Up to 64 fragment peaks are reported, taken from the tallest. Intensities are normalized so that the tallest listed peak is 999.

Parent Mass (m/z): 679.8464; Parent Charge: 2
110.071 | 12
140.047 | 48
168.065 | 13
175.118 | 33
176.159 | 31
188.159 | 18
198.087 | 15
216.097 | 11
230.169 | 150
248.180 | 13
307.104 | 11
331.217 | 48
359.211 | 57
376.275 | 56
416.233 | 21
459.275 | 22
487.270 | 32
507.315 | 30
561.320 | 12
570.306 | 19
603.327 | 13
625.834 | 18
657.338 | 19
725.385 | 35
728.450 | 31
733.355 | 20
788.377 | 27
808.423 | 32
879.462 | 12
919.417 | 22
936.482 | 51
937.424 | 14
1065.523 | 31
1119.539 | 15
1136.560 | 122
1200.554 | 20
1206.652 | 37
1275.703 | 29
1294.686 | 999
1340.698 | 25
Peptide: (tmt)-EGAM(ox)SMMK(tmt)
Estimated confidence: 85%
Molecular formula: C50[13C]8H101N11[15N]2O17S3
Monoisotopic mass: 1357.6810 Da
Precursor error: -2.0 ppm
Explained intensity: 28%
Bond coverage: 6 of 7
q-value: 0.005
Species: Nematostella vectensis
Measured neutral mass: 1357.678 Da
Labelled peaks:
376.275	y1
507.315	y2
725.385	y4
359.211	b1
416.233	b2
487.270	b3
808.423	y5-64
879.462	y6-64
936.482	y7-64
570.306	b4-64
657.338	b5-64
788.377	b6-64
919.417	b7-64
331.217	a1
459.275	a3
230.169	intact tag

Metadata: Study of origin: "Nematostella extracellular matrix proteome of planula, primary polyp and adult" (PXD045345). Source organism: Nematostella vectensis. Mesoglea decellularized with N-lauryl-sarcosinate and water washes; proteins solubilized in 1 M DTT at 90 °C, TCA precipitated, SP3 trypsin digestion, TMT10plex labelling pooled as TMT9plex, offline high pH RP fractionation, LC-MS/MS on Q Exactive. Digested with trypsin. The mass spectrometer was Q Exactive.